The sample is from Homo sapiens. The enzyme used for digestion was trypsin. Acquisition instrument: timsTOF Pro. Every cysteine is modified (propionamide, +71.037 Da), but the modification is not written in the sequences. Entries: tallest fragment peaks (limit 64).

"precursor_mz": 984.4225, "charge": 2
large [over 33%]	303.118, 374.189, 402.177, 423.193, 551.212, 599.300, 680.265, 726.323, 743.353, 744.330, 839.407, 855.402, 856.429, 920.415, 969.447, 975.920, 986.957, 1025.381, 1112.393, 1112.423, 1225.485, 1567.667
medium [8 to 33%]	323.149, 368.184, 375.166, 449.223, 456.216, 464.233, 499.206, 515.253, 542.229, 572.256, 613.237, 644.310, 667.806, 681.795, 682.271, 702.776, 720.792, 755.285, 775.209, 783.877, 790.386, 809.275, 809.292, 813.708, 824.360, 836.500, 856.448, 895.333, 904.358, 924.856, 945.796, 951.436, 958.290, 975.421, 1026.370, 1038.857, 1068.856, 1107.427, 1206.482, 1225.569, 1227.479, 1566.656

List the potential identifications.
CGAVNNLLSDTEEDDKC
Probability: 99%
Not ruled out: -

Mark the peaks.
b7-NH3 726.323; y10 1225.485; b7 743.353; parent-NH3++ 975.920; y8 1025.381; y4 551.212; b8-NH3 839.407; y9 1112.393; b3 303.118; b8 856.429; y5 680.265; y13 M+1 1567.667; b4 402.177; y13 1566.656; y6 809.292; y10++ 613.237; parent-H2O++ 975.421; b5-NH3 499.206; y14-H2O++ 824.360

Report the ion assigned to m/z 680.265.
At m/z 680.265: y5, corresponding to the last 5 residues (EDDKC), charge 1+.

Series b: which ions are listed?
b3, b4, b7 and b8.